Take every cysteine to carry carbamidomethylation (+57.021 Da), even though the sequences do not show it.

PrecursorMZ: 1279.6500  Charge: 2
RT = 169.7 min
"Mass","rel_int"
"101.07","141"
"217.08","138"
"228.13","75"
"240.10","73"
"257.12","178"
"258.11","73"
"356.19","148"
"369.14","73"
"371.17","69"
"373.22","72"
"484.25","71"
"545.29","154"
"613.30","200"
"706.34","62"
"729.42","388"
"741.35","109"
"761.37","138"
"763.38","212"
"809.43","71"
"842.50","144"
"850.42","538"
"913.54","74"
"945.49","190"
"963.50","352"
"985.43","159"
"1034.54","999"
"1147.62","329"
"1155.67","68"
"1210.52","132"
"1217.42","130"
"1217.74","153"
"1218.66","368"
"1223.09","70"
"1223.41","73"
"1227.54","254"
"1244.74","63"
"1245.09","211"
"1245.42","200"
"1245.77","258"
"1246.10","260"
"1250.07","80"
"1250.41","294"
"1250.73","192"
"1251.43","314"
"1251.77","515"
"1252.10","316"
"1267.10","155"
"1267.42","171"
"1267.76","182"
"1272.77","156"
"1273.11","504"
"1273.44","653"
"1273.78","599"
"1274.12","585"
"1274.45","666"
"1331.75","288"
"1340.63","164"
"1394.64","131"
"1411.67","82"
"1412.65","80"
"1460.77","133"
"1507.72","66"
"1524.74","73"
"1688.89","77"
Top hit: LNQQEQEDLELAIALSKSEISEA
Estimated probability: 0.99
Other candidates: nothing close
Elemental formula: C108H180N28O43; Theoretical neutral mass: 2557.2759 Da; Error: +3.7 ppm; Explained intensity: 39%; Bonds covered: 16 of 22; Source protein: Epidermal growth factor receptor substrate 15 (EPS15, P42566); Observed mass: 2557.285 Da
Annotated peaks:
- immonium Q, 101.07
- b2, 228.13
- b3, 356.19
- int. NQQ, 371.17
- b4, 484.25
- b5, 613.30
- b6, 741.35
- y7, 763.38
- y8, 850.42
- y9-H2O, 945.49
- y9, 963.50
- b8, 985.43
- y10, 1034.54
- y11, 1147.62
- b10-NH3, 1210.52
- y12, 1218.66
- y22++, 1223.09
- b10, 1227.54
- y13, 1331.75
- b11, 1340.63
- b12-NH3, 1394.64
- b12, 1411.67
- y14, 1460.77
- b13-NH3, 1507.72
- b13, 1524.74
- y16, 1688.89

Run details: The sample was obtained from Homo sapiens. K562 nuclei, UV-crosslinked (0.4 J/cm2) or not; serial poly(A) capture, RNase digestion; trypsin; direct injection or SAX pH fractions (or SCX for nuclear/cytoplasmic proteomes); nanoLC C18 180 min, Q Exactive Plus, DDA top12. Recorded for this sample: strain: K562; material: cytoplasmic fraction; extract: total protein; method: nanoLC-MS/MS Q Exactive Plus, data-dependent. The technique used to fragment the peptides was HCD.